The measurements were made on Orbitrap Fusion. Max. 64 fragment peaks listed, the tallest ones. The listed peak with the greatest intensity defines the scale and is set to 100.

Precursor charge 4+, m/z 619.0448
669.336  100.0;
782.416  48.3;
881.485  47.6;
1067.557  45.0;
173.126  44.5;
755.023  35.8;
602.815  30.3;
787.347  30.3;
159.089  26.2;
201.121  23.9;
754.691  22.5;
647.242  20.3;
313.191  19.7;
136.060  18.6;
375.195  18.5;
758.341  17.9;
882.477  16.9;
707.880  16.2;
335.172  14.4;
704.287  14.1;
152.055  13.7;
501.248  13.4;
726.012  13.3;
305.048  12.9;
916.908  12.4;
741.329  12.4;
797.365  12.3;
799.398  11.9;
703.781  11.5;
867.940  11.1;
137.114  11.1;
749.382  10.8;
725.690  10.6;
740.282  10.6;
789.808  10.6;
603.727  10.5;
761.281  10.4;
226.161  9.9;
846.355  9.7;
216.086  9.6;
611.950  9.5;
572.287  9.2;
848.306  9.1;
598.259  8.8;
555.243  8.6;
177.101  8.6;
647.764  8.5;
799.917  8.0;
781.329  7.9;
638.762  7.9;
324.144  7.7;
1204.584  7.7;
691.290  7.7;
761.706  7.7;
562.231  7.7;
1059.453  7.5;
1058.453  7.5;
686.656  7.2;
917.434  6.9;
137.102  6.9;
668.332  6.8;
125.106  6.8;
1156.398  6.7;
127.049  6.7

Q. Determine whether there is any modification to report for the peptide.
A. Yes, phosphorylation on S10 and a heavy SILAC label on K23.

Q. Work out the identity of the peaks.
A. 226.161 = y2+ +AK(+8) | 313.191 = y3+ +S | 501.248 = y5+ +GM | 572.287 = y6+ +A | 669.336 = y7+ +P | 335.172 = y7++ | 782.416 = y8+ +L | 881.485 = y9+ +V | 1067.557 = y10+ +W | 602.815 = y11++ +H | 707.880 = y13++ +PI | 916.908 = y17++ | 758.341 = y21+++ | 787.347 = y22+++ +S | 201.121 = b2+ +LS | 703.781 = b13++ | 846.355 = b15++ +WV | 137.114 = y1-H2O+ | 799.398 = y16-H3PO4++ | 867.940 = y17-H3PO4++ | 1058.453 = b11-H3PO4+ | 797.365 = b15-H3PO4++ | 173.126 = a2+ | 324.144 = internal-HW | 159.089 = imm(W) | 704.287 = b13++ 13C | 882.477 = y9+ 13C | 1059.453 = b11-H3PO4+ 13C

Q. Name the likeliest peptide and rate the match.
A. LSSESHHGGS(ph)PIHWVLPAGMSAK(+8)
Posterior probability: 0.95

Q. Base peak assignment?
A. The annotation at m/z 669.336 is y7+, which stands for the last 7 residues (PAGMSAK), charge 1+.

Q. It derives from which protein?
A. YTH domain-containing protein 1 (YTHDC1, Q96MU7), residues 415 to 437.

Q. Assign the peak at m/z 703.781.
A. m/z 703.781, ion b13++, the first 13 residues (LSSESHHGGSPIH), charge 2+.

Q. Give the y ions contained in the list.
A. y2, y3, y5, y6, y7, y8, y9, y10, y11, y13, y17, y21 and y22.